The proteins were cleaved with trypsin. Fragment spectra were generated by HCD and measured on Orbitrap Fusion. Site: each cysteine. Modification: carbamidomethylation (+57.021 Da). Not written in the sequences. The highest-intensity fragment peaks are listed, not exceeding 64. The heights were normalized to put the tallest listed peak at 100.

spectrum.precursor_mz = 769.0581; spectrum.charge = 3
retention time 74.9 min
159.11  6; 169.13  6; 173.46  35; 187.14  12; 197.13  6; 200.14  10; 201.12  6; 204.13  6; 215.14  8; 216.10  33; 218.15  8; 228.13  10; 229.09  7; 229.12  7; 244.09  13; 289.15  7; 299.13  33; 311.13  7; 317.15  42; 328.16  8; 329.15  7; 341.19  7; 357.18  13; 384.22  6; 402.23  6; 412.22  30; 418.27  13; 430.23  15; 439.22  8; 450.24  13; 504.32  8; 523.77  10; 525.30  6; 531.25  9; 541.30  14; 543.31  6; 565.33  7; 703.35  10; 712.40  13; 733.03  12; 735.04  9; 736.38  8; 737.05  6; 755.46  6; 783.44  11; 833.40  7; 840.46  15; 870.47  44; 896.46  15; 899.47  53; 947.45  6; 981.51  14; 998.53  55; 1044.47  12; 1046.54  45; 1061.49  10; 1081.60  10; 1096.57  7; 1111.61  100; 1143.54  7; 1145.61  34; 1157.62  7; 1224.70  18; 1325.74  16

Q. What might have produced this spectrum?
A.
- QDLVDYVNNVVFPVNTFHGK - firm

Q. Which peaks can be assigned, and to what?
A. y2 = 204.13, a2 = 216.10, b2 = 244.09, internal VNN = 328.16, y3 = 341.19, b3 = 357.18, internal PVNT = 412.22, b4-17 = 439.22, y8^2 = 450.24, y9^2 = 523.77, y6 = 703.35, b7 = 833.40, y8 = 899.47, b8 = 947.45, b9-17 = 1044.47, y9 = 1046.54, b9 = 1061.49, b10-17 = 1143.54, y10 = 1145.61

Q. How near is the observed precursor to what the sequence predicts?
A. From the calculated m/z, 769.0586, an error of -0.6 ppm follows.

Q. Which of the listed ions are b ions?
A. b2, b3, b7, b8 and b9.

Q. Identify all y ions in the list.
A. y2, y3, y6, y8, y9 and y10.